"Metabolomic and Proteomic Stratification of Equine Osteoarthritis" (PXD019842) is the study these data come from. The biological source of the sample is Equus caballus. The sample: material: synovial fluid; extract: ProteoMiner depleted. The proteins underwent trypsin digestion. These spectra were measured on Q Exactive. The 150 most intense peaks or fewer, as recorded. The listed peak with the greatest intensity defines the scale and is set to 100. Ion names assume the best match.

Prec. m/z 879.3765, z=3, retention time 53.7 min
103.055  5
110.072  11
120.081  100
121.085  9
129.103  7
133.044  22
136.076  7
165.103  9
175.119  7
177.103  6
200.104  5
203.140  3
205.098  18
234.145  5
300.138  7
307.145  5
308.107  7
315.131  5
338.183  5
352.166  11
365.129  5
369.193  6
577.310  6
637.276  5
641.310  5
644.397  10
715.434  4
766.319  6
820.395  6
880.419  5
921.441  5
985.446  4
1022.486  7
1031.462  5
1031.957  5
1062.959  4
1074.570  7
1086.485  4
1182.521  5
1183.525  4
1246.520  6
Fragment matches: y1 at 175.119, y2 at 338.183, y5 at 641.310, y8 at 985.446, y9 at 1086.485, y10 at 1246.520, y18²⁺ at 1062.959, b2 at 205.098, b3 at 352.166, y5-CH4SO at 577.310, y7-CH4SO at 820.395, y8-CH4SO at 921.441, y9-CH4SO at 1022.486, y10-CH4SO at 1182.521, a2 at 177.103, int PMA at 300.138, int FC(+57.02) at 308.107, int GFC(+57.02) at 365.129, int PMAAHE at 637.276, imm(H) at 110.072, imm(F) at 120.081, imm(C(cam)) at 133.044, imm(Y) at 136.076, imm(F) iso1 at 121.085, y10-CH4SO iso1 at 1183.525
Suggested sequence: FGFC(+57.02)PMAAHEEIC(+57.02)TTNEGVM(+15.99)YR
Certainty: probable, 90%
Calculated monoisotopic mass: 2635.0964 Da | Precursor mass error: +4.3 ppm | Matched intensity: 75% | Cleavages seen: 9 of 21 | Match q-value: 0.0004 | Protein: Fibronectin (FN1, Q28377) | Taxon: Equus caballus